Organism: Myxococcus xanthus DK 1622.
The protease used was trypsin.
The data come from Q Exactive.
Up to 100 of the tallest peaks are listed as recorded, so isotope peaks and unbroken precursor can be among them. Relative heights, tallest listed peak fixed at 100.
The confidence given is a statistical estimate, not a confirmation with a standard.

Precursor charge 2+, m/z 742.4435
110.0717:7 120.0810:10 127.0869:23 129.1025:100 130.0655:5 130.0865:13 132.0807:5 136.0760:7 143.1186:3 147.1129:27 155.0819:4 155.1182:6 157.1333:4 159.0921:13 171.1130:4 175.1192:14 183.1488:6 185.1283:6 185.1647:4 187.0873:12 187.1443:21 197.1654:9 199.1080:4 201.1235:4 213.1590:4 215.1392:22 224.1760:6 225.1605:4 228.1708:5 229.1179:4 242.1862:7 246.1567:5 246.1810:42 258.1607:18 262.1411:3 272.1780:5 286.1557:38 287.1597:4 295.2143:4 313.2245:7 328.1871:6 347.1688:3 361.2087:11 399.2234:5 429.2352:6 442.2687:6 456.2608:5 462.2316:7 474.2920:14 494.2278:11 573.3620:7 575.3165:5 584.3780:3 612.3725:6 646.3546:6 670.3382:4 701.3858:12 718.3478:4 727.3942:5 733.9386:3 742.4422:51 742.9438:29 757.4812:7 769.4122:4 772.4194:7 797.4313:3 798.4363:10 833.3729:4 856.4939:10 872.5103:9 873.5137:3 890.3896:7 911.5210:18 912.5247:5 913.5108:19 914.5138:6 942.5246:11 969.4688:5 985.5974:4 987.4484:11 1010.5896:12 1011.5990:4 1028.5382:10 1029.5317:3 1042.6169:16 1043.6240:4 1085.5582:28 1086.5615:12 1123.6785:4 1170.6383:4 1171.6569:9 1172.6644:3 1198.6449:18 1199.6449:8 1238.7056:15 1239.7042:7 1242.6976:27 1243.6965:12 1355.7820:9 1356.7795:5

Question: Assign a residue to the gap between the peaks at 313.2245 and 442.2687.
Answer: Measured gap 129.0442 versus residue mass 129.0426: a match to glutamate (E).

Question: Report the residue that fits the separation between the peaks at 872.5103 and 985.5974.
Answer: The residue mass of leucine or isoleucine (L/I) is 113.0841, which matches the gap of 113.0871.

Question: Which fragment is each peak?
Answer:
ion	m/z
y1-H2O	129.1025
precursor 2+	742.4422
y2	246.1810
precursor 2+ isotope	742.9438
y12	1242.6976
y1	147.1129
b9	911.5210
y10	1042.6169
b12	1238.7056
y4	474.2920
y1-NH3	130.0865
y12 isotope	1243.6965
b10	1010.5896
y3	361.2087
b8	798.4363
y11	1171.6569
y13	1355.7820
y8	872.5103
y5	573.3620
b12 isotope	1239.7042
y7	757.4812
b3	313.2245
b2	242.1862
int(VLD)	328.1871
b2-H2O	224.1760
b4	442.2687
b6	612.3725
b9 isotope	912.5247
b7	727.3942
int(DALV)	399.2234
b9 2+	456.2608
y13 isotope	1356.7795
y10 isotope	1043.6240
b10 isotope	1011.5990
b11	1123.6785
y9	985.5974
b2-NH3	225.1605
b3-H2O	295.2143
y11 isotope	1172.6644
a6	584.3780
y8 isotope	873.5137

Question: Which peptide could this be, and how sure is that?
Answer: KLAEGIDALVLDVK
Conf.: 0.99
Probably co-isolated: KVLVDANLGWFHQTASTLPGDGSNLGDR (4+, m/z 742.87): y1 175.1192, b2 228.1708, y3 347.1688, y7 718.3478, y8 833.3729, y10 987.4484